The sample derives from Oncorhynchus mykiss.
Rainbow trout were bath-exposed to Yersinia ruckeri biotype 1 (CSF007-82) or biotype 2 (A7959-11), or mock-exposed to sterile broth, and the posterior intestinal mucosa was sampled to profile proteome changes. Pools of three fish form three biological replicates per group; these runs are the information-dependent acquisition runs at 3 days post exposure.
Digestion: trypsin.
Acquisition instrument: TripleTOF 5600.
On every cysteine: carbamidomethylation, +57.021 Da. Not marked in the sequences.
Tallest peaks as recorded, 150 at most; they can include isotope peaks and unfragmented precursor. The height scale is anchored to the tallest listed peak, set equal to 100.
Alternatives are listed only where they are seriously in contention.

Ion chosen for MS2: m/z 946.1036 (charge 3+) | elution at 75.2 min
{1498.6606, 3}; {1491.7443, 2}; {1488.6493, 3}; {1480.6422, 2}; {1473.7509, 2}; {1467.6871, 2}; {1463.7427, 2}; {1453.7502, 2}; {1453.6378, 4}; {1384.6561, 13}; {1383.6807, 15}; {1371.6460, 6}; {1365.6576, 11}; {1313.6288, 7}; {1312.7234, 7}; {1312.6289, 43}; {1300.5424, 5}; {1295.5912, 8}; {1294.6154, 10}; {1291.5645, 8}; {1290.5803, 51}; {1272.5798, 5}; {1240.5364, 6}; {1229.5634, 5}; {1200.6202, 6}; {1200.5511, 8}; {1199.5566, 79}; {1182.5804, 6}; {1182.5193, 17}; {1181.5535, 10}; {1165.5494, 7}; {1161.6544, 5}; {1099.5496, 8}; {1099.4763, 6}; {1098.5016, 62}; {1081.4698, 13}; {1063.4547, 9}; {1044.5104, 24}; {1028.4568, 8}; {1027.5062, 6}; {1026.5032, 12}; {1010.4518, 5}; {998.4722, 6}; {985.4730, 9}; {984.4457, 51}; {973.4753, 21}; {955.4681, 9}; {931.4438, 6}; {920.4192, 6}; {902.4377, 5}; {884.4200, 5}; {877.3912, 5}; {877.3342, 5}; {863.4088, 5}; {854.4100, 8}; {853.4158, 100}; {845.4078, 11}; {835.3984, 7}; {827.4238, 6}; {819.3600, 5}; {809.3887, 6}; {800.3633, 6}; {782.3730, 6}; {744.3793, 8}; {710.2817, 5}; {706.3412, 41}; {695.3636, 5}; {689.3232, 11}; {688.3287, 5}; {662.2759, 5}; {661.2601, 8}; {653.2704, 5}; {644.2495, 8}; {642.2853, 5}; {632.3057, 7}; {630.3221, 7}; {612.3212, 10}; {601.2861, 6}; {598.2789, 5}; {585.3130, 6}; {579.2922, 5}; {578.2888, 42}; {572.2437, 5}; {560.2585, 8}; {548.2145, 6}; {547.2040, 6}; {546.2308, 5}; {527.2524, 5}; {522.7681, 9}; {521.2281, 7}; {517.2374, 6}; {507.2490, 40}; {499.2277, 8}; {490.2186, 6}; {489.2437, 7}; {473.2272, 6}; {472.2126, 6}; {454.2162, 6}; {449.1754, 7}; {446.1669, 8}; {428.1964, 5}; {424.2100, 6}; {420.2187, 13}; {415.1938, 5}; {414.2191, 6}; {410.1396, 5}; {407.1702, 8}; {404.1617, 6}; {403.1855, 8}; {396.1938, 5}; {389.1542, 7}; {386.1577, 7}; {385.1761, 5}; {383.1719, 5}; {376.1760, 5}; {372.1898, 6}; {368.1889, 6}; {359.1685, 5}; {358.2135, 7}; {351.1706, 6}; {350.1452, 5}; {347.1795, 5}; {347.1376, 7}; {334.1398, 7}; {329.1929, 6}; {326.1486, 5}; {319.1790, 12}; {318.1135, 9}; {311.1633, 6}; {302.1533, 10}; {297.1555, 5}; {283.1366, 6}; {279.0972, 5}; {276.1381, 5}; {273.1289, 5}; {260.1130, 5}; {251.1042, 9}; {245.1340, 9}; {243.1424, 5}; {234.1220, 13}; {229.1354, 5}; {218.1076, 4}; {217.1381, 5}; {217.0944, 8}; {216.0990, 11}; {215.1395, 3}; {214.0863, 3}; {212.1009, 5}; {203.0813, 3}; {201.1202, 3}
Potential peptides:
#1 LMGGSALNTGAAMDYALTNMFQASTGSR [99%]
Mods: none
Formula: C118H190N34O41S3
Mass error: -3.5 ppm
Explained intensity: 62%
Bond coverage: 21 of 27
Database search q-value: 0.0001
Neutral mass: 2835.289 Da
Assignments: 420.2187 [y4] | 507.2490 [y5] | 578.2888 [y6] | 706.3412 [y7] | 853.4158 [y8] | 984.4457 [y9] | 1098.5016 [y10] | 1199.5566 [y11] | 1312.6289 [y12] | 1383.6807 [y13] | 245.1340 [b2] | 302.1533 [b3] | 359.1685 [b4] | 517.2374 [b6] | 630.3221 [b7] | 744.3793 [b8] | 845.4078 [b9] | 902.4377 [b10] | 973.4753 [b11] | 1044.5104 [b12] | 1290.5803 [b14] | 1453.6378 [b15] | 403.1855 [y4-NH3] | 489.2437 [y5-H2O] | 490.2186 [y5-NH3] | 688.3287 [y7-H2O] | 689.3232 [y7-NH3] | 835.3984 [y8-H2O] | 1081.4698 [y10-NH3] | 1181.5535 [y11-H2O] | 1182.5193 [y11-NH3] | 1294.6154 [y12-H2O] | 1295.5912 [y12-NH3] | 1365.6576 [y13-H2O] | 428.1964 [b5-H2O] | 499.2277 [b6-H2O] | 612.3212 [b7-H2O] | 827.4238 [b9-H2O] | 884.4200 [b10-H2O] | 955.4681 [b11-H2O] | 1026.5032 [b12-H2O] | 1272.5798 [b14-H2O] | 217.1381 [a2] | 215.1395 [LT internal] | 216.0990 [NT internal] | 251.1042 [DY-CO internal] | 279.0972 [DY internal] | 318.1135 [AMD internal] | 347.1376 [TNM internal] | 410.1396 [MDY internal] | 579.2922 [y6 iso1] | 1027.5062 [b12-H2O iso1] | 1200.5511 [y11 iso1] | 1313.6288 [y12 iso1]